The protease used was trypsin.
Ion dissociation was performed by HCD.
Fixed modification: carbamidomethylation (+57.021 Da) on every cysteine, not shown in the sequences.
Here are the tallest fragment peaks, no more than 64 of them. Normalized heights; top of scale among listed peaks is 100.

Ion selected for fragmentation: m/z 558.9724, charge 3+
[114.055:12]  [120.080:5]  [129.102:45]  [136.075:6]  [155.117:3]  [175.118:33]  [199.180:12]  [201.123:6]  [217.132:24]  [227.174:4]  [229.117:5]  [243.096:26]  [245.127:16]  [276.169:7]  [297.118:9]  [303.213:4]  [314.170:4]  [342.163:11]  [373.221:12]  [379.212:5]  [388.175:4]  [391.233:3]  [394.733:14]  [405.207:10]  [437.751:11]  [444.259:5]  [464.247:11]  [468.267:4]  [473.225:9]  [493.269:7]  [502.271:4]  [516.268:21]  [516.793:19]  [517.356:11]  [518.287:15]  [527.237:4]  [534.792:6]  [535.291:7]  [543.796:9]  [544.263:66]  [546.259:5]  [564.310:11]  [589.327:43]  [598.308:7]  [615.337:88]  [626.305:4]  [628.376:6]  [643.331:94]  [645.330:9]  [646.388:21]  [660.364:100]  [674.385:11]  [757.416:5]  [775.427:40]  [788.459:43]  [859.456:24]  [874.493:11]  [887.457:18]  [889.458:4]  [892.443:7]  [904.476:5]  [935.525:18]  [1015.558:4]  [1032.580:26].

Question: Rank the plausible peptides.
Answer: RAMGGAVPFKAALTER, 0.99

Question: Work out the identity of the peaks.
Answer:
120.080	immonium F
175.118	y1
217.132	internal PF-28
245.127	internal PF
276.169	internal FK
373.221	internal PFK
394.733	y7^2+
405.207	y3
444.259	internal PFKA
468.267	y8^2+
473.225	b5
516.268	a6
516.793	y9^2+
518.287	y4
527.237	b6-17
534.792	b11-18^2+
535.291	b11-18^2+ isotope
543.796	b11^2+
544.263	b6
589.327	y5
615.337	a7
626.305	b7-17
628.376	internal PFKAAL
643.331	b7
660.364	y6
788.459	y7
859.456	a9
887.457	b9
935.525	y8
1032.580	y9